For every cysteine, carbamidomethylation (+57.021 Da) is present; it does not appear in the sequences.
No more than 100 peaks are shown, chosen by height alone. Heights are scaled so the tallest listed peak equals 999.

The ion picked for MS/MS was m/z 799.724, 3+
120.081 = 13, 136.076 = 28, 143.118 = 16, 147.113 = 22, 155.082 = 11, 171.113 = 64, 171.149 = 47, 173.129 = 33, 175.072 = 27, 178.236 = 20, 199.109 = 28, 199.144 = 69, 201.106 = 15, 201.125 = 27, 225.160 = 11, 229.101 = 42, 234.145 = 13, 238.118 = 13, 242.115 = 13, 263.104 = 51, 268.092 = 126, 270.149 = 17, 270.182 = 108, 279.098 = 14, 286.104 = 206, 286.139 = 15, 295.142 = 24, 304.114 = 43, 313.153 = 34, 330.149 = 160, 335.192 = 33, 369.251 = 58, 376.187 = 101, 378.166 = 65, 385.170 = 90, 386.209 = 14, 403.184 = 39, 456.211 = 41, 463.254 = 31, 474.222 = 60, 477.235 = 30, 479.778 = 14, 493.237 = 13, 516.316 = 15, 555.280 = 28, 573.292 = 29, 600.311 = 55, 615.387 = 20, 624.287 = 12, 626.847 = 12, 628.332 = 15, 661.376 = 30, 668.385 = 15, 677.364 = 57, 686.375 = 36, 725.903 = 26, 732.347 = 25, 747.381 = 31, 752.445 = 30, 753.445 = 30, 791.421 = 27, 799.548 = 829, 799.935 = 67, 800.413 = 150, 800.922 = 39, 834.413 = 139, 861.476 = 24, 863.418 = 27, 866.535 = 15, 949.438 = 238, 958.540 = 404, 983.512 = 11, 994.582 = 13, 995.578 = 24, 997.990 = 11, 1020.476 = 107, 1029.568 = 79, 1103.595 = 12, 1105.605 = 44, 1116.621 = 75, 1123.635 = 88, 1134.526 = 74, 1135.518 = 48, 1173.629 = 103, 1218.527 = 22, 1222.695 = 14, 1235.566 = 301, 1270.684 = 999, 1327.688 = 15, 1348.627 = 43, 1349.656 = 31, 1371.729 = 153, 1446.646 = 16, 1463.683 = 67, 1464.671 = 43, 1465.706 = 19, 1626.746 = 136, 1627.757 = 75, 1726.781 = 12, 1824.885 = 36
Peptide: DSTVAVVVYDITNAN[Deamidated]SFHQTSK
Estimated probability: 99%
Other candidates: -
Matched intensity: 33%
Bond coverage: 18 of 21
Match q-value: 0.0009
Order not fixed by the main ion series: D1-T3, D10-I11
Fragment matches: 120.081: immonium F, 136.076: immonium Y, 147.113: y1, 175.072: a2, 234.145: y2, 270.182: internal-VAV, 286.104: b3-H2O, 304.114: b3, 335.192: y3, 369.251: internal-VAVV, 378.166: internal-VYD, 385.170: b4-H2O, 403.184: b4, 456.211: b5-H2O, 463.254: y4, 474.222: b5, 477.235: internal-VVYD, 555.280: b6-H2O, 573.292: b6, 600.311: y5, 732.347: y13^2, 747.381: y6, 834.413: y7, 863.418: y15^2, 949.438: y8, 997.990: y18^2, 1020.476: y9, 1134.526: y10, 1218.527: y11-NH3, 1235.566: y11, 1446.646: y13-NH3, 1463.683: y13, 1626.746: y14, 1627.757: y14 iso1, 1824.885: y16

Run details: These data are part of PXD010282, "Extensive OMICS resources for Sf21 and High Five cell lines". Species in the dataset: Spodoptera frugiperda and Trichoplusia ni. Sample conditions: strain: High Five; material: cells; extract: tryptic peptides, high pH reversed-phase prefractionated; method: MaxQuant Andromeda peak list, HCD FTMS. Protein digestion was performed with trypsin. Fragment peaks have been charge-reduced to 1+ wherever their charge could be determined.